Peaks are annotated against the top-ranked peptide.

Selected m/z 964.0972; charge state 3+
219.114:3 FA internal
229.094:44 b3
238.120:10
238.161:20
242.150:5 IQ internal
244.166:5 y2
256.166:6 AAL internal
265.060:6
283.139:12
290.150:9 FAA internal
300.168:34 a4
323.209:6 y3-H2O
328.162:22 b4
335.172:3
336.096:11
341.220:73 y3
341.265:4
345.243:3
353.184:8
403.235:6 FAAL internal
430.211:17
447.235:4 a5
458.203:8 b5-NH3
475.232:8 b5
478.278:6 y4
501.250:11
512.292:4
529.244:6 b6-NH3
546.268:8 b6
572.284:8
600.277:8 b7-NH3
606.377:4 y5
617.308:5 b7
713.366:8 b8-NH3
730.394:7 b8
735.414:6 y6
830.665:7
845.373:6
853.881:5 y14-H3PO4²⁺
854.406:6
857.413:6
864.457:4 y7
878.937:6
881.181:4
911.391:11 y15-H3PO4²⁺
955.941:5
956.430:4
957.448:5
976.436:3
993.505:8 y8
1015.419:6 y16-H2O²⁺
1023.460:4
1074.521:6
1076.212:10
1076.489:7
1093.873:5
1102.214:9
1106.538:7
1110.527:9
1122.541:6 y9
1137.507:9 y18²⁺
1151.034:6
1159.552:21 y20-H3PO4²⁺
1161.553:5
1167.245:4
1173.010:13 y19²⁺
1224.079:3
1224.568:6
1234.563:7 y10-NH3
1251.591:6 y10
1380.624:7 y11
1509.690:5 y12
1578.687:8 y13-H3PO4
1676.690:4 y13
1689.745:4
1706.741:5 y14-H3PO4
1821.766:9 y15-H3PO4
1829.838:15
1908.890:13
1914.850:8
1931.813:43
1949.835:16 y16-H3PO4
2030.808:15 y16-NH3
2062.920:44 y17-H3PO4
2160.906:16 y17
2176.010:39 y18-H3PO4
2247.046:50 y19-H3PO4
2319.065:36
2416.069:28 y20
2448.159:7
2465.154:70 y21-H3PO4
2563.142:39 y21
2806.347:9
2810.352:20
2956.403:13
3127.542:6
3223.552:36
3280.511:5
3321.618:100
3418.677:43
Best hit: GGNVFAALIQDQS(ph)EEEEEEEKHPPK - almost certain
Chemical formula: C120H185N32O49P
Intensity explained: 55%
Bond coverage: 18 of 24
Organism: Homo sapiens
Neutral mass: 2889.270 Da
Residues the ladder does not order: G1-N3, I9-Q12, P24-K25

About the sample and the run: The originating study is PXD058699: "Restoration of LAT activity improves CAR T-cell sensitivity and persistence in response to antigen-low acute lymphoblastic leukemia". Species of origin: Homo sapiens. Proteolytic enzyme: trypsin. Note that the instrument was Q Exactive HF-X. Fragment peaks have been charge-reduced to 1+ wherever their charge could be determined.